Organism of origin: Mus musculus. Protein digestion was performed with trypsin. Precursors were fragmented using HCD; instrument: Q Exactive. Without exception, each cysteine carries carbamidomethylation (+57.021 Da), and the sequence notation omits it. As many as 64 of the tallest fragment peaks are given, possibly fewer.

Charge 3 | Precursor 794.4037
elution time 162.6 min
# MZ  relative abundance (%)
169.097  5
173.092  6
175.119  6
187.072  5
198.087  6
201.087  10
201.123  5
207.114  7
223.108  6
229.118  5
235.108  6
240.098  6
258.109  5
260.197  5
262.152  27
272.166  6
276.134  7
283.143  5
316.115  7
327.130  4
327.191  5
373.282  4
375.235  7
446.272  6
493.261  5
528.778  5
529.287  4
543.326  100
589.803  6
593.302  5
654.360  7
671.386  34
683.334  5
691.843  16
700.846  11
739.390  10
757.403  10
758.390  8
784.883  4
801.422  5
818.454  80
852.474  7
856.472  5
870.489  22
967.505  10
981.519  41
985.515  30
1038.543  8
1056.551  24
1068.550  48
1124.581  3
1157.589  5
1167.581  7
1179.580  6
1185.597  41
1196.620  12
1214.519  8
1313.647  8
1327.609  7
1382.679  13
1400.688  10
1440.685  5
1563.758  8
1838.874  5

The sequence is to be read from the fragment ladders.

The precursor sits at m/z 794.4037 with charge 3+, so the neutral mass is 2380.189 Da.

Here is the y series, read from the C-terminus and starting from water plus a proton (19.018):
y1 175.119: +156.101 = R
y2 262.152: +87.033 = S
y3 375.235: +113.083 = L/I
y4 446.272: +71.037 = A
y5 543.326: +97.054 = P
y6 671.386: +128.060 = Q
y7 818.454: +147.068 = F
y8 981.519: +163.065 = Y
y9 1068.550: +87.031 = S
Beyond the last y ion, up to the whole peptide (MH+): 1312.65 = a gap (residues unknown)

In the b series, reading runs from the N-terminus and begins at a proton (1.007):
b2 201.087: +200.080 = a gap that may be A + E (this step gives no order)
b3 258.109: +57.022 = G
b? 757.403: +499.294 = a gap (residues unknown)
b? 870.489: +113.086 = L/I
b? 985.515: +115.026 = D
b? 1056.551: +71.036 = A
b? 1185.597: +129.046 = E
b? 1313.647: +128.050 = Q
b? 1400.688: +87.041 = S
b? 1563.758: +163.070 = Y
b? 1838.874: +275.116 = a gap that may be F + Q, or K + M(+15.99) (this step gives no order)

Combined: {200.080}G{499.294}LDAEQSYFQPALSR. These steps give only the mass of each gap. Each L may be isoleucine.

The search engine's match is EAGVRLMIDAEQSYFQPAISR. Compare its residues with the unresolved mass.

EA accounts for the 200.080 gap (calc. 200.080).
VRLM accounts for the 499.294 gap (calc. 499.294).
Whole peptide: calculated 2380.185 Da, measured 2380.189.

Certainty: almost certain
Assignments:
175.119	y1
262.152	y2
375.235	y3
446.272	y4
543.326	y5
272.166	y5++
671.386	y6
818.454	y7
981.519	y8
1068.550	y9
201.087	b2
258.109	b3
757.403	b7
870.489	b8
985.515	b9
493.261	b9++
1056.551	b10
528.778	b10++
1185.597	b11
593.302	b11++
1313.647	b12
1400.688	b13
700.846	b13++
1563.758	b14
1838.874	b16
654.360	y6-NH3
327.191	y6-H2O++
801.422	y7-NH3
1179.580	y10-NH3
589.803	y10-H2O++
240.098	b3-H2O
739.390	b7-H2O
852.474	b8-H2O
967.505	b9-H2O
1038.543	b10-H2O
1167.581	b11-H2O
1382.679	b13-H2O
691.843	b13-H2O++
173.092	a2
169.097	internal-PA
187.072	internal-DA
201.123	internal-IS
229.118	internal-ID
276.134	internal-FQ
316.115	internal-DAE